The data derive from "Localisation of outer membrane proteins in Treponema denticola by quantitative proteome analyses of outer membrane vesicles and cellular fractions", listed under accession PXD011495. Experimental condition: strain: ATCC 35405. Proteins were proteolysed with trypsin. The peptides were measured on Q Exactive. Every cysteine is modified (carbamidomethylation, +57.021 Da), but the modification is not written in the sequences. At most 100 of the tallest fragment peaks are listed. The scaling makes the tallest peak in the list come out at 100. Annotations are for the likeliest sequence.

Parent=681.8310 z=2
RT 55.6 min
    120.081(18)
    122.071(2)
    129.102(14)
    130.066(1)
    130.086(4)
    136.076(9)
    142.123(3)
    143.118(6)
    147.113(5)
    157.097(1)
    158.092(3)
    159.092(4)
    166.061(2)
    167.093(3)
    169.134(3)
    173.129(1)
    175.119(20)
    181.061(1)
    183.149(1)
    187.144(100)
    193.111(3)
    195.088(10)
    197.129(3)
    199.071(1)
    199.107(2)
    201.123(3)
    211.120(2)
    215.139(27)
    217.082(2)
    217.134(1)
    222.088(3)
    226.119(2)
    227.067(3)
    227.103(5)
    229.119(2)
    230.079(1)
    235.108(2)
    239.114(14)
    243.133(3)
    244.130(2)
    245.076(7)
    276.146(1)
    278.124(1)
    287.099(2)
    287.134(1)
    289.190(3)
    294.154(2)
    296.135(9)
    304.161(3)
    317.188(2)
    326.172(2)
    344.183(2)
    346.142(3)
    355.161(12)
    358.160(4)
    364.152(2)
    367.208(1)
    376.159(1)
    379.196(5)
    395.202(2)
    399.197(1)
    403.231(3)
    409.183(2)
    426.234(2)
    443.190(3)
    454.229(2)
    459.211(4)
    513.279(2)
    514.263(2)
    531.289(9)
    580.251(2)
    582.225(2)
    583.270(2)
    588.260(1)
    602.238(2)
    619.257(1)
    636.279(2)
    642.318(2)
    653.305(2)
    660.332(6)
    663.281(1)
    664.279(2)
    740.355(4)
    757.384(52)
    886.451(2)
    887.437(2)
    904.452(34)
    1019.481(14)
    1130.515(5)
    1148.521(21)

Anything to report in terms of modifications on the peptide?
No, none to report.

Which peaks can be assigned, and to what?
120.081 immonium F, 158.092 y1-NH3, 175.119 y1, 187.144 a2, 197.129 b2-H2O, 199.107 internal PE-CO, 201.123 internal VE-CO, 215.139 b2, 217.082 internal ED-CO, 227.067 internal ED-H2O, 227.103 internal PE, 229.119 internal VE, 243.133 internal LE, 245.076 internal ED, 287.134 y2-NH3, 304.161 y2, 326.172 b3-H2O, 344.183 b3, 355.161 internal PEQ, 358.160 internal LED, 379.196 y6 2+, 403.231 y3, 454.229 internal PEQV, 459.211 b4, 513.279 y4-H2O, 514.263 y4-NH3, 531.289 y4, 583.270 internal PEQVE, 642.318 y5-H2O, 660.332 y5, 740.355 y6-NH3, 757.384 y6, 886.451 y7-H2O, 904.452 y7, 1019.481 y8, 1130.515 y9-H2O, 1148.521 y9

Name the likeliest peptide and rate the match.
TLEDFPEQVER
Match confidence: 99%

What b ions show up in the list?
b2, b3 and b4.

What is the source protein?
Arginine--tRNA ligase (argS, Q73P28), residues 512 to 522.

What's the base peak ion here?
m/z: 187.144 | Ion: a2 | Description: the first 2 residues (TL), charge 1+, minus CO

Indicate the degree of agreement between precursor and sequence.
Theoretical m/z 681.8304; mass error +0.8 ppm.